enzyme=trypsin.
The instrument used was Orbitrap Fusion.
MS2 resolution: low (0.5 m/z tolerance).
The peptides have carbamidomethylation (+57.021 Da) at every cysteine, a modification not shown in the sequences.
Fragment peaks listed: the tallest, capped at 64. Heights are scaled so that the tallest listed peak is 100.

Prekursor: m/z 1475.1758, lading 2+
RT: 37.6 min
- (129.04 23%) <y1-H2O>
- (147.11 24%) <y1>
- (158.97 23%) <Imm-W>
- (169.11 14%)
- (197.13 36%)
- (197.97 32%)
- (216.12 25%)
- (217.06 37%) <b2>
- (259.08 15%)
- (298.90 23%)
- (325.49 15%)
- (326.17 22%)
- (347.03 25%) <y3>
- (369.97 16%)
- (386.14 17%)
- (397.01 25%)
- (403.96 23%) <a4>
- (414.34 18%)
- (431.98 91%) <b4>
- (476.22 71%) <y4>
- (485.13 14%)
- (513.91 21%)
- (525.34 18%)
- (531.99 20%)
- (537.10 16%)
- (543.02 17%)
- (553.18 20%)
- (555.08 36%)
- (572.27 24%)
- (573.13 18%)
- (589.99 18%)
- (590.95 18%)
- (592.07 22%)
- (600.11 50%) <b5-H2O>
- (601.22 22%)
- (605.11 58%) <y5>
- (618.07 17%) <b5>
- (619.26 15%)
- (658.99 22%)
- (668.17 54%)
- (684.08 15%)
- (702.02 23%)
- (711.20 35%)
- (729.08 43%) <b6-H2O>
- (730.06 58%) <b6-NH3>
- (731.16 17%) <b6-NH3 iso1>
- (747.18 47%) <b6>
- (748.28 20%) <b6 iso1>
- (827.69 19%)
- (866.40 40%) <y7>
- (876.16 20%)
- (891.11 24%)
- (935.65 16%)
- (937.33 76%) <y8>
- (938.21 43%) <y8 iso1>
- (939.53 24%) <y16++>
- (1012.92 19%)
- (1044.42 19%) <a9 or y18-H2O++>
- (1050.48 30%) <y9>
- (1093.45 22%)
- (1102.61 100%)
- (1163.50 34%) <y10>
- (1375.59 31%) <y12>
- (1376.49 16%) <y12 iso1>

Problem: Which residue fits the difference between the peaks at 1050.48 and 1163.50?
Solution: The peaks are 113.02 apart, matching leucine or isoleucine (L/I) with residue mass 113.08.

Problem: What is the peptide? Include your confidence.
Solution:
1) SENTWEPVENLDCPDLIANFEESLK (confident, 99%)

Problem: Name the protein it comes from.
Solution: GM01918p (HP1b, Q95SE0, Drosophila melanogaster), residues 31 to 55.